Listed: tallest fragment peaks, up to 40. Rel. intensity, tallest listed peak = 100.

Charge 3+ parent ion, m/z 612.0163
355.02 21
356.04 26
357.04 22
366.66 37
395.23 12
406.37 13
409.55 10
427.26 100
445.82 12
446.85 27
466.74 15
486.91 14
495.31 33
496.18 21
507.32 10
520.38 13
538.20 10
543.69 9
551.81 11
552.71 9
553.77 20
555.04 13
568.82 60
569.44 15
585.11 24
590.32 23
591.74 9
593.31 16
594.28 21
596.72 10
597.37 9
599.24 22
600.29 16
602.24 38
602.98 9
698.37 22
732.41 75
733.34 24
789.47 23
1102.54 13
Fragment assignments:
507.32 → y4
732.41 → y6 +PQ
366.66 → y6 2+
520.38 → y9 2+ +PPL
568.82 → y10 2+ +P
599.24 → b5
698.37 → b6 +V
446.85 → b8 2+ +PP
495.31 → b9 2+ +P
1102.54 → b10 +L
551.81 → b10 2+
733.34 → y6 13C
Rank 1: (cam)-GQDIKVPPPLPQFGRK (tentative) or GQDIK(cam)VPPPLPQFGRK (speculative) or GQD(cam)IKVPPPLPQFGRK (speculative)
The doubt is over which residue is modified.
Measured neutral mass: 1833.027 Da

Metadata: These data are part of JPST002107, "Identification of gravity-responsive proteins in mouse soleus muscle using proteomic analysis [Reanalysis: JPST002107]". The sample was sourced from Mus musculus. Sample details: strain: C57BL/6J; material: soleus muscle; treatment: hypergravity. Proteins were digested with trypsin. Spectrometer: LTQ Orbitrap Elite. Fragment masses are of low resolution, good to about 0.5 m/z.